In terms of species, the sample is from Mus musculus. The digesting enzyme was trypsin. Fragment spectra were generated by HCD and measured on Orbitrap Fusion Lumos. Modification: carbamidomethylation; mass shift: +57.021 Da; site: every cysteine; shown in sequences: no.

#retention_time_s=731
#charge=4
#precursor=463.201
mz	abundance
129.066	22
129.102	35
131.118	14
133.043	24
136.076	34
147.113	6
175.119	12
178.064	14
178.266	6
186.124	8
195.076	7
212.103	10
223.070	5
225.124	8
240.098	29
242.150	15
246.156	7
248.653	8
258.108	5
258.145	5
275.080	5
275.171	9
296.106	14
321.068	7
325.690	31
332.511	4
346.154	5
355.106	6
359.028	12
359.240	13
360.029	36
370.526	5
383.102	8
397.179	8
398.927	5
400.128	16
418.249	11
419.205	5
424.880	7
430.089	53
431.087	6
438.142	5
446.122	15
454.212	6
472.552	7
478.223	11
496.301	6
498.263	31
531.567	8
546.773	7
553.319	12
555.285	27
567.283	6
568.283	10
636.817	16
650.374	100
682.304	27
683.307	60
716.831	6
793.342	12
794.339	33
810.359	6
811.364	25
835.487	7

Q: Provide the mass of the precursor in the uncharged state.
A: Take the m/z, subtract 1.00728, multiply what remains by 4, and you get 1848.775 Da.

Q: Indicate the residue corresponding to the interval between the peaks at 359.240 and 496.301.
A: Observed difference: 137.061. Matching residue: histidine (H). Residue mass: 137.059.

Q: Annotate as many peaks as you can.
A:
- 175.119: y1+
- 246.156: y2+
- 359.240: y3+
- 496.301: y4+
- 248.653: y4++
- 553.319: y5+
- 650.374: y6+
- 325.690: y6++
- 835.487: y8+
- 418.249: y8++
- 498.263: y9++
- 332.511: y9+++
- 555.285: y10++
- 370.526: y10+++
- 636.817: y11++
- 424.880: y11+++
- 716.831: y12++
- 478.223: y12+++
- 531.567: y13+++
- 398.927: y13++++
- 258.108: b2+
- 546.773: y10-NH3++
- 240.098: b2-H2O+
- 400.128: b3-H2O+
- 186.124: int GK
- 275.080: int NC
- 321.068: int CC
- 346.154: int CGK
- 438.142: int CYN
- 133.043: imm. C(cam)
- 136.076: imm. Y

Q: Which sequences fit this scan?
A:
1. EQCCYNCGKPGHLAR (99%)